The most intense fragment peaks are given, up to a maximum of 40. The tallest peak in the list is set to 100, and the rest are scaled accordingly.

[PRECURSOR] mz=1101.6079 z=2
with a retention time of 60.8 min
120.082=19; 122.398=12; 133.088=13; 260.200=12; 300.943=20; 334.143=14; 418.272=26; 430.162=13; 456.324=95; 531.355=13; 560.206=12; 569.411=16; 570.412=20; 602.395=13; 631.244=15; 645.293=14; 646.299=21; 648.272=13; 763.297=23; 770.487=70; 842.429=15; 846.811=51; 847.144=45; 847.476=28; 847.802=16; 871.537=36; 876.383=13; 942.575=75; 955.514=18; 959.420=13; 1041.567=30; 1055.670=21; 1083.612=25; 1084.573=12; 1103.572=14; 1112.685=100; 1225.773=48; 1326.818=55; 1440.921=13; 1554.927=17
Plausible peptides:
1. FAN(+0.98)ENADLTLGIATPAALSLAK - probable
Modified residues: deamidation on N3
Elemental formula: C98H160N24O33
Precursor mass error: +19.6 ppm
Share of listed intensity explained: 55%
Bonds covered: 13 of 21
Observed mass: 2201.201 Da
Peak labels:
418.27 y4+
531.36 y5+
602.40 y6+
770.49 y8+
871.54 y9+
942.58 y10+
1055.67 y11+
1112.69 y12+
1225.77 y13+
1326.82 y14+
1554.93 y16+
334.14 b3+
648.27 b6+
763.30 b7+
876.38 b8+
560.21 b5-NH3+
631.24 b6-NH3+
959.42 b9-H2O+
430.16 int(AN(+0.98)EN)
120.08 imm(F)

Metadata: The digesting enzyme was trypsin. Note that the data were acquired on Q Exactive HF-X with HCD fragmentation.